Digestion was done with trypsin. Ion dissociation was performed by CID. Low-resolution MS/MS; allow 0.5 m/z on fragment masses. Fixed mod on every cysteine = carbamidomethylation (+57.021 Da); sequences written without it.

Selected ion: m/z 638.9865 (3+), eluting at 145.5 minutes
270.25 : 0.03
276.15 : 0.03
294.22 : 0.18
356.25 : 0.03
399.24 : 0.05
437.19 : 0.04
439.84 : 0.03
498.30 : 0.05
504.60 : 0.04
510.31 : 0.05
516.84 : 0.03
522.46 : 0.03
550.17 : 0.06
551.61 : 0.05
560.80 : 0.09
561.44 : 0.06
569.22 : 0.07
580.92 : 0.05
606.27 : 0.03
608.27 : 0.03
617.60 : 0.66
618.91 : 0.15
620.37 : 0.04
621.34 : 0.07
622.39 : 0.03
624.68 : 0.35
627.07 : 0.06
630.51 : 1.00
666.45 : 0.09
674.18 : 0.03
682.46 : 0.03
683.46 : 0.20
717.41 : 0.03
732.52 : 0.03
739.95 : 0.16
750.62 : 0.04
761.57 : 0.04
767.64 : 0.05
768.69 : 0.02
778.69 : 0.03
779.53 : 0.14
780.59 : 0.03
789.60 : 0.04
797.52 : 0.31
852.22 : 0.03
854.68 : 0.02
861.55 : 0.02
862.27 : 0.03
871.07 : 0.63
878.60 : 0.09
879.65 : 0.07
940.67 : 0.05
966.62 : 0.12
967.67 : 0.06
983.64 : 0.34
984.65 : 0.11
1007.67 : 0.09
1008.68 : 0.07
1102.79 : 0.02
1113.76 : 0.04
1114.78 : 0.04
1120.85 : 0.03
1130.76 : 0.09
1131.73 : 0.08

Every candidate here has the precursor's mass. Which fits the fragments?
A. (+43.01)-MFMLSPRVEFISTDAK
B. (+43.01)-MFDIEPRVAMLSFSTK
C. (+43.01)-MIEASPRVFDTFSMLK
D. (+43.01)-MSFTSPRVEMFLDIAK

Candidate B, (+43.01)-MFDIEPRVAMLSFSTK.

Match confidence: 85%
Annotation: 294.22: a2, 437.19: b3, 550.17: b4, 569.22: y5, 617.60: b10^2, 618.91: y11^2, 682.46: y6, 683.46: y12^2, 717.41: b12^2, 739.95: y13^2, 797.52: y14^2, 871.07: y15^2, 983.64: y9, 984.65: y9+i